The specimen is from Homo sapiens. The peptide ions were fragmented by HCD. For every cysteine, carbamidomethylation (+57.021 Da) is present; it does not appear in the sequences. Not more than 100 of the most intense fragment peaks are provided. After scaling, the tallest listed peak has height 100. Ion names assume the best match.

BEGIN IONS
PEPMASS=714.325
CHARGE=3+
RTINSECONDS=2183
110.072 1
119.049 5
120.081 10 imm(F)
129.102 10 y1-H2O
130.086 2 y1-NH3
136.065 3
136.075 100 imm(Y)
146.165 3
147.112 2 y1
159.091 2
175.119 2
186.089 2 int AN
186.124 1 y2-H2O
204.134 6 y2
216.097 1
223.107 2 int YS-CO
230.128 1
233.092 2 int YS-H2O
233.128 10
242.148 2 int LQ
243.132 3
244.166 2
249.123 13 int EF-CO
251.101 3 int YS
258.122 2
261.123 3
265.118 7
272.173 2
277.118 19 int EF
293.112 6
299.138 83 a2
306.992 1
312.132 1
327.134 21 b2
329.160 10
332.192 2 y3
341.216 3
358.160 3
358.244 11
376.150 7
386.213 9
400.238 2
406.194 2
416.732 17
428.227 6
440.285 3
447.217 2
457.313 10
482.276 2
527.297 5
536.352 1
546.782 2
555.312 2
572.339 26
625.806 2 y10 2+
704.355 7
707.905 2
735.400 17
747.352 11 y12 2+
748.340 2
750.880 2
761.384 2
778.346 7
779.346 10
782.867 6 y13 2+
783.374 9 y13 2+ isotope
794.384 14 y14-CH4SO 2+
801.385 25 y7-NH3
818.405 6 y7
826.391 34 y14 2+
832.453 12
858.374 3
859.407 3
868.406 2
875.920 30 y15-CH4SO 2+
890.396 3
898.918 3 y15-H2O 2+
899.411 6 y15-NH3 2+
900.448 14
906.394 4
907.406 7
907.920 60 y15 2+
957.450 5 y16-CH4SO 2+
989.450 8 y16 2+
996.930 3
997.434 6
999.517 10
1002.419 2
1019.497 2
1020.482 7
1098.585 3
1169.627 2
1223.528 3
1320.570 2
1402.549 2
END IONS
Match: YYYSANEEFRPEM(ox)LQGK
Confidence: 0.99
Molecular formula: C96H137N23O31S; Theoretical neutral mass: 2139.9572 Da; Intensity explained: 61%; Backbone bonds with an ion: 10 of 16; From protein: 11-beta-hydroxysteroid dehydrogenase 1 (HSD11B1, P28845); Measured neutral mass: 2139.953 Da